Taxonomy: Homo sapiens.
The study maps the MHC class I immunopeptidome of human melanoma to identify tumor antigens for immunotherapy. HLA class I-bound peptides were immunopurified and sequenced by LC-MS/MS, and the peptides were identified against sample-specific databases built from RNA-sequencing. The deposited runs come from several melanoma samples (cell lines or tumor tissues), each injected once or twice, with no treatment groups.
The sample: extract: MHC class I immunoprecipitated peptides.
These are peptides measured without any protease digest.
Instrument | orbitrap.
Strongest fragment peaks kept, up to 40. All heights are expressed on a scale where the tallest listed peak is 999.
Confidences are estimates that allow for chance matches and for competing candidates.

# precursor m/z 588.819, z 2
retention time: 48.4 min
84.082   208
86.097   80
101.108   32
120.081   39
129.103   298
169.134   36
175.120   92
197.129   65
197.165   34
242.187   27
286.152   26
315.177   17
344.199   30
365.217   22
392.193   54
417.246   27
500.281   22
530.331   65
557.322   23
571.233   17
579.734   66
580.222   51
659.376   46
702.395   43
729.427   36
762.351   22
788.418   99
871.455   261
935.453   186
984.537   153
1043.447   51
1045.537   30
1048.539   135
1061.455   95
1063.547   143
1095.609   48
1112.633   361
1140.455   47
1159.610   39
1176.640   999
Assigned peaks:
| m/z | ion |
|---|---|
| 84.082 | imm. K-NH3 |
| 86.097 | imm. L/I |
| 101.108 | a1 |
| 242.187 | b2 |
| 417.246 | y3 |
| 530.331 | y4 |
| 659.376 | y5 |
| 788.418 | y6 |
| 871.455 | y7-CH4SO |
| 935.453 | y7 |
| 984.537 | y8-CH4SO |
| 1045.537 | b8 |
| 1048.539 | y8 |
| 1176.640 | parent |
Ranking: {"KLM(ox)EEIREL": 0.99}
Mods: oxidation on M3 | Calculated monoisotopic mass: 1175.6220 Da | Explained intensity: 57% | Bonds covered: 7 of 8 | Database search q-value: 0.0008 | Protein: Zinc finger protein 644 (ZNF644, Q9H582) | Neutral mass: 1175.623 Da | Order not fixed by the main ion series: R7-E8